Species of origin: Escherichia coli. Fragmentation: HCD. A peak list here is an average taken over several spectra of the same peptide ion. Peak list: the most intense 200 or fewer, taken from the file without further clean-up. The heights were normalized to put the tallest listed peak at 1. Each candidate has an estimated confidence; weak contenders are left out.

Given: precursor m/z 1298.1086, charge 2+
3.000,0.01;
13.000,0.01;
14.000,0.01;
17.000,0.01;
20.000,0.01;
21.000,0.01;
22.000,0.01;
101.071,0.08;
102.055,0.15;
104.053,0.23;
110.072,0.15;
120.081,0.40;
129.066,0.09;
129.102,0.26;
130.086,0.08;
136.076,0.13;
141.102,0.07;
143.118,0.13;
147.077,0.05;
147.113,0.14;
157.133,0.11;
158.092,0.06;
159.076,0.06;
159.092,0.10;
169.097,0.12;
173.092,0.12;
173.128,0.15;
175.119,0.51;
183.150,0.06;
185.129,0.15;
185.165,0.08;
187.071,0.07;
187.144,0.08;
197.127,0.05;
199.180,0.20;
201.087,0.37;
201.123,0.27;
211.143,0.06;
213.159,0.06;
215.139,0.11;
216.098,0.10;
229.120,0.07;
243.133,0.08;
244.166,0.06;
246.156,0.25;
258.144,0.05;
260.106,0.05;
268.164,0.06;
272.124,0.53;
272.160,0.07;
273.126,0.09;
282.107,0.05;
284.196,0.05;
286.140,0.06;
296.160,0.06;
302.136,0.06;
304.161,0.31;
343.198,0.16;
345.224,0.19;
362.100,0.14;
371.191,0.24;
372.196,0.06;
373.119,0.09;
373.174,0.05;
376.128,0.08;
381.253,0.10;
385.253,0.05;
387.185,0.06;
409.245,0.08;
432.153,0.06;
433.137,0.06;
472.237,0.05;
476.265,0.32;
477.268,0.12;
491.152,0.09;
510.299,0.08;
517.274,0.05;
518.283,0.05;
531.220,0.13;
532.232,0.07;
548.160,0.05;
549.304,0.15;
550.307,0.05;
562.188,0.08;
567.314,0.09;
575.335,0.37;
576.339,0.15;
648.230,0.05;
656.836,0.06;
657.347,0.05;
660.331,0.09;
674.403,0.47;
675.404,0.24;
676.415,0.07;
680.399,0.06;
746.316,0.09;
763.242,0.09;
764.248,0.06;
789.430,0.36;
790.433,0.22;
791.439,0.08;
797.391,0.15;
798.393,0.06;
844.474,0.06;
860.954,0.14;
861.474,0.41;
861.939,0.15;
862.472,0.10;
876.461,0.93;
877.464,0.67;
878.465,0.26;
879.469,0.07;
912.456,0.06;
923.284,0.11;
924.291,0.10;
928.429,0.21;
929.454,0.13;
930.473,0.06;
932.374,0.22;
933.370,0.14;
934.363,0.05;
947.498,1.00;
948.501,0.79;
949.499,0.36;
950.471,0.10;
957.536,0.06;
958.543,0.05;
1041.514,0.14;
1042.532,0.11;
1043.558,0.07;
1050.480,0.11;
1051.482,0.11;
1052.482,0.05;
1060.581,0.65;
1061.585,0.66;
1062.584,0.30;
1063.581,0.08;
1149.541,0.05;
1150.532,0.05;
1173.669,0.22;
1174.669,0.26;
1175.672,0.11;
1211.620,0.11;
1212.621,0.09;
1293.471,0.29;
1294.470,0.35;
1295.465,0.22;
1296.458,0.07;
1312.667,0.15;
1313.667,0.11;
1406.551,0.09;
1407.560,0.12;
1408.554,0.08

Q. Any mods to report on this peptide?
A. Modified: yes (carbamidomethylation on C5 and oxidation on M10).

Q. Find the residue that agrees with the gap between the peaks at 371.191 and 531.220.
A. The two peaks differ by 160.029; this matches cysteine (C) with carbamidomethylation, residue mass 160.031.

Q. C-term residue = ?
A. Arginine, symbol R.

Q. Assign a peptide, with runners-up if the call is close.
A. AEAVC(cam)SQDAM(ox)DDIILASDVVMVAR
P(correct): 99%

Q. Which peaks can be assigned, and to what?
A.
* 101.071 = immonium Q
* 102.055 = immonium E
* 104.053 = immonium M
* 157.133 = int(LA-CO)
* 158.092 = y1-NH3
* 159.076 = int(AS)
* 173.092 = a2
* 175.119 = y1
* 185.129 = int(LA)
* 187.071 = int(DA)
* 201.087 = b2
* 201.123 = int(DI-CO)
* 216.098 = int(SQ)
* 229.120 = int(DI)
* 246.156 = y2
* 260.106 = int(VC(cam))
* 272.124 = b3
* 272.160 = int(LAS)
* 273.126 = b3 isotope
* 302.136 = int(SDV)
* 343.198 = a4
* 345.224 = y3
* 371.191 = b4
* 372.196 = b4 isotope
* 373.174 = int(ASDV)
* 376.128 = int(C(cam)SQ)
* 387.185 = int(LASD)
* 476.265 = y4
* 477.268 = y4 isotope
* 491.152 = int(C(cam)SQD)
* 531.220 = b5
* 532.232 = b5 isotope
* 575.335 = y5
* 576.339 = y5 isotope
* 674.403 = y6
* 675.404 = y6 isotope
* 676.415 = y6 2nd isotope
* 746.316 = b7
* 789.430 = y7
* 790.433 = y7 isotope
* 791.439 = y7 2nd isotope
* 876.461 = y8
* 877.464 = y8 isotope
* 878.465 = y8 2nd isotope
* 879.469 = y8 3rd isotope
* 930.473 = y9-NH3
* 932.374 = b9
* 933.370 = b9 isotope
* 934.363 = b9 2nd isotope
* 947.498 = y9
* 948.501 = y9 isotope
* 949.499 = y9 2nd isotope
* 1043.558 = y10-NH3
* 1060.581 = y10
* 1061.585 = y10 isotope
* 1062.584 = y10 2nd isotope
* 1063.581 = y10 3rd isotope
* 1173.669 = y11
* 1174.669 = y11 isotope
* 1175.672 = y11 2nd isotope

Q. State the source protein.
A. Pyruvate kinase II (pykA, P21599), residues 227 to 250.

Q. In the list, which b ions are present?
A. b2, b3, b4, b5, b7 and b9.